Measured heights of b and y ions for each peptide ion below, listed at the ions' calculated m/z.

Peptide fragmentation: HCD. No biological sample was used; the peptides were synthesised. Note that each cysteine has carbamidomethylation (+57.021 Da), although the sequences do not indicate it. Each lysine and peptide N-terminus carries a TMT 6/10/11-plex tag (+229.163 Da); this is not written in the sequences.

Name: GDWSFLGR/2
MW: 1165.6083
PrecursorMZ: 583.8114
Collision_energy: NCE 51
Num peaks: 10
175.119 46 y(1)
232.140 11 y(2)
287.192 10 b(1)
345.224 5 y(3)
402.219 100 b(2)
492.293 4 y(4)
579.325 5 y(5)
588.298 25 b(3)
675.330 23 b(4)
765.404 10 y(6)

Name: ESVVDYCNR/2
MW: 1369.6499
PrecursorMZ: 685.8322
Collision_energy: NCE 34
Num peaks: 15
175.119 35 y(1)
289.162 7 y(2)
359.213 23 b(1)
446.245 15 b(2)
545.313 22 b(3)
612.256 100 y(4)
644.382 18 b(4)
727.283 9 y(5)
759.409 91 b(5)
826.351 10 y(6)
922.472 13 b(6)
925.420 5 y(7)
1012.452 22 y(8)
1082.503 4 b(7)
1196.546 12 b(8)

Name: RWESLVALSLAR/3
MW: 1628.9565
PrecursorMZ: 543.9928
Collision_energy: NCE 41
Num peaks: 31
175.119 78 y(1)
193.639 12 b(1)^2
246.156 9 y(2)
286.679 3 b(2)^2
351.200 33 b(3)^2
359.240 11 y(3)
386.271 11 b(1)
394.716 45 b(4)^2
446.272 58 y(4)
451.258 41 b(5)^2
500.793 51 b(6)^2
536.311 73 b(7)^2
559.356 48 y(5)
572.351 2 b(2)
592.853 26 b(8)^2
630.393 100 y(6)
636.369 22 b(9)^2
692.911 2 b(10)^2
701.393 8 b(3)
728.430 6 b(11)^2
729.462 45 y(7)
788.425 15 b(4)
842.546 10 y(8)
901.509 22 b(5)
929.578 15 y(9)
1000.578 10 b(6)
1058.620 5 y(10)
1071.615 16 b(7)
1184.699 2 b(8)
1244.700 7 y(11)
1271.731 4 b(9)

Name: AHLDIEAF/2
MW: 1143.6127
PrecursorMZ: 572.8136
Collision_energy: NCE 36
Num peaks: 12
166.086 15 y(1)
237.123 5 y(2)
301.207 4 b(1)
333.692 100 b(4)^2
390.234 8 b(5)^2
438.266 25 b(2)
454.756 8 b(6)^2
551.350 7 b(3)
666.377 50 b(4)
779.461 7 b(5)
908.504 6 b(6)
979.541 1 b(7)

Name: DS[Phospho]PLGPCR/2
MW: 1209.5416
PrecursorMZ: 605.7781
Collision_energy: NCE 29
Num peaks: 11
175.119 10 y(1)
345.197 33 b(1)
432.202 10 y(3)
489.224 23 y(4)
512.195 44 b(2)
602.308 2 y(5)
699.361 100 y(6)
722.332 16 b(4)
779.354 7 b(5)
866.359 8 y(7)
1036.437 2 b(7)

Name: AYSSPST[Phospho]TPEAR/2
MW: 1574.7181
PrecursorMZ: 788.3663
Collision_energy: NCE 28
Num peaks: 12
175.119 19 y(1)
246.156 65 y(2)
301.207 22 b(1)
464.271 18 b(2)
472.251 81 y(4)
551.303 20 b(3)
573.299 100 y(5)
638.335 36 b(4)
822.419 9 b(6)
938.398 11 y(8)
1275.525 7 y(11)
1330.577 12 b(10)

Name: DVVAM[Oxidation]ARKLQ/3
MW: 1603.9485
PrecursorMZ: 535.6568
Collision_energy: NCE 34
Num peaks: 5
345.197 100 b(1)
422.782 50 y(5)^2
444.266 50 b(2)
543.334 100 b(3)
614.371 100 b(4)

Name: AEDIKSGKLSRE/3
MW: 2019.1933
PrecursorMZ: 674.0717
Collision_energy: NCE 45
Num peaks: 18
301.207 25 b(1)
304.162 7 y(2)
391.194 6 y(3)
430.250 24 b(2)
503.298 4 y(7)^2
504.278 7 y(4)
508.313 6 b(5)^2
545.277 100 b(3)
658.361 11 b(4)
681.927 9 y(8)^2
738.469 31 y(9)^2
795.983 9 y(10)^2
859.027 6 b(10)^2
860.504 13 y(11)^2
861.536 7 y(5)
918.557 9 y(6)
1005.589 17 y(7)
1015.619 5 b(5)

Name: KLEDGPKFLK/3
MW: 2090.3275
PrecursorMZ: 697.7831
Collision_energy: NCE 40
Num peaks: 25
294.218 5 b(1)^2
350.760 2 b(2)^2
376.276 50 y(1)
415.281 6 b(3)^2
472.794 28 b(4)^2
489.360 20 y(2)
497.347 1 y(4)^2
501.305 3 b(5)^2
545.873 11 y(5)^2
574.384 100 y(6)^2
587.428 32 b(1)
631.897 5 y(7)^2
636.428 18 y(3)
696.419 1 y(8)^2
700.512 8 b(2)
728.461 8 b(7)^2
752.961 3 y(9)^2
801.995 6 b(8)^2
829.555 11 b(3)
858.537 3 b(9)^2
944.582 70 b(4)
1001.603 6 b(5)
1090.739 2 y(5)
1147.760 13 y(6)
1262.787 2 y(7)

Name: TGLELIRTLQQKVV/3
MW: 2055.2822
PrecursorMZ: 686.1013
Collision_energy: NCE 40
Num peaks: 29
118.086 2 y(1)
217.155 3 y(2)
331.218 31 b(1)
388.239 22 b(2)
501.323 35 b(3)
506.821 21 b(7)^2
557.345 5 b(8)^2
574.413 34 y(3)
600.885 7 y(8)^2
613.887 5 b(9)^2
630.366 100 b(4)
657.427 6 y(9)^2
677.916 9 b(10)^2
702.471 32 y(4)
713.969 32 y(10)^2
741.946 9 b(11)^2
743.450 82 b(5)
778.490 9 y(11)^2
830.530 30 y(5)
835.032 10 y(12)^2
856.534 27 b(6)
863.543 29 y(13)^2
943.614 20 y(6)
1012.635 4 b(7)
1044.661 19 y(7)
1113.683 2 b(8)
1226.767 3 b(9)
1354.826 3 b(10)
1482.884 3 b(11)

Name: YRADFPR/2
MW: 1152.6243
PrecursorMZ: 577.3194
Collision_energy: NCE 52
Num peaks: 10
175.119 100 y(1)
272.172 27 y(2)
368.203 31 b(4)^2
393.234 22 b(1)
419.240 40 y(3)
534.267 2 y(4)
549.335 8 b(2)
605.304 3 y(5)
620.372 4 b(3)
735.399 10 b(4)

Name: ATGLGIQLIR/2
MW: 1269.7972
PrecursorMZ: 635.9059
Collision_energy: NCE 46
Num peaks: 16
175.119 71 y(1)
288.203 8 y(2)
301.207 21 b(1)
401.287 5 y(3)
402.255 11 b(2)
459.276 24 b(3)
529.346 4 y(4)
572.361 24 b(4)
629.382 100 b(5)
699.451 7 y(6)
742.466 27 b(6)
812.535 2 y(7)
869.557 7 y(8)
870.525 23 b(7)
970.604 5 y(9)
983.609 2 b(8)

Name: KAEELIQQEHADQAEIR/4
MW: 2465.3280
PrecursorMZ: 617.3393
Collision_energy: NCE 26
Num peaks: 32
175.119 12 y(1)
288.203 77 y(2)
294.218 4 b(1)^2
329.736 2 b(2)^2
394.258 7 b(3)^2
417.246 2 y(3)
458.779 8 b(4)^2
470.236 32 y(8)^2
488.283 4 y(4)
515.321 19 b(5)^2
534.757 4 y(9)^2
555.651 69 b(10)^3
571.863 31 b(6)^2
579.330 38 b(11)^3
635.892 25 b(7)^2
660.358 17 b(13)^3
662.816 1 y(11)^2
684.037 18 b(14)^3
699.922 16 b(8)^2
719.358 1 y(12)^2
727.051 100 b(15)^3
731.368 21 y(6)
764.443 38 b(9)^2
764.746 5 b(16)^3
775.900 2 y(13)^2
802.405 26 y(7)
832.972 1 b(10)^2
840.421 2 y(14)^2
939.464 10 y(8)
940.461 6 y(16)^2
1068.507 3 y(9)
1196.565 1 y(10)

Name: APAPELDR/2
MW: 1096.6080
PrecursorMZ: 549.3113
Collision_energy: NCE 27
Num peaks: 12
175.119 100 y(1)
290.146 2 y(2)
301.207 95 b(1)
399.211 3 y(7)^2
403.230 28 y(3)
469.297 17 b(3)
629.325 6 y(5)
695.393 31 b(5)
700.362 2 y(6)
797.415 61 y(7)
808.477 7 b(6)
923.504 44 b(7)